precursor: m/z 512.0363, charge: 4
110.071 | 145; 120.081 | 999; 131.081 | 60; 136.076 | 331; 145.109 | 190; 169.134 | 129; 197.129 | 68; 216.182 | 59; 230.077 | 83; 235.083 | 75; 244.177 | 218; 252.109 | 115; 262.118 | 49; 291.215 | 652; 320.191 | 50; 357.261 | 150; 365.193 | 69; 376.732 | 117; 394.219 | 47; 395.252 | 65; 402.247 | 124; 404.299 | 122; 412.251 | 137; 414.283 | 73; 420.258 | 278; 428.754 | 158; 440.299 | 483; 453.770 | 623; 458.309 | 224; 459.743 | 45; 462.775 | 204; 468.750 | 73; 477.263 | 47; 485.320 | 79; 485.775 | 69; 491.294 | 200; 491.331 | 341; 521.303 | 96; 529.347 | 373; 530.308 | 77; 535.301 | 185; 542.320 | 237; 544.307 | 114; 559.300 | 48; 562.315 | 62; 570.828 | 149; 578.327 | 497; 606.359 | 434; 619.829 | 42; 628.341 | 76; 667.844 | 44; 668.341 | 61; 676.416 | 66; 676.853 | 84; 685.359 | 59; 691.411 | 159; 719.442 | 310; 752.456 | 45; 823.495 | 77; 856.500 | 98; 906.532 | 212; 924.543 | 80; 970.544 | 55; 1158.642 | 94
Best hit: [iTRAQ4plex]-VITAFNDGLNHLDSLK[iTRAQ4plex]
Match confidence: 99%
Other contenders: none
Modified residues: an iTRAQ 4-plex tag on the N-terminus and an iTRAQ 4-plex tag on K16 | Chemical formula: C86[13C]6H149N23[15N]2O27 | Explained intensity: 58% | Bonds covered: 15 of 15 | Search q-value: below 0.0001 | Order taken from the database: none
Fragment ions: [(110.071, "imm(H)"), (120.081, "imm(F)"), (145.109, "intact tag"), (216.182, "a1"), (230.077, "internal ND"), (244.177, "b1"), (252.109, "internal NH"), (262.118, "internal FN"), (291.215, "y1"), (357.261, "b2"), (365.193, "internal LNH"), (404.299, "y2"), (428.754, "y6^2+"), (440.299, "b3-18"), (458.309, "b3"), (477.263, "y7-17^2+"), (485.775, "y7^2+"), (491.331, "y3"), (529.347, "b4"), (542.320, "y8^2+"), (562.315, "y9-17^2+"), (570.828, "y9^2+"), (606.359, "y4"), (619.829, "y10-17^2+"), (628.341, "y10^2+"), (676.416, "b5"), (676.853, "y11-17^2+"), (685.359, "y11^2+"), (719.442, "y5"), (856.500, "y6"), (970.544, "y7")]

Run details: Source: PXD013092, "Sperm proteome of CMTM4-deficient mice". Source species: Mus musculus. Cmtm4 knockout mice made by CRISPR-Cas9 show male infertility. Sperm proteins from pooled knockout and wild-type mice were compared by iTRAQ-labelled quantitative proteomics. Experimental condition: material: sperm; itraq mix: Cmtm4 knockout and wild type. The digestion used trypsin. Instrument used: Q Exactive.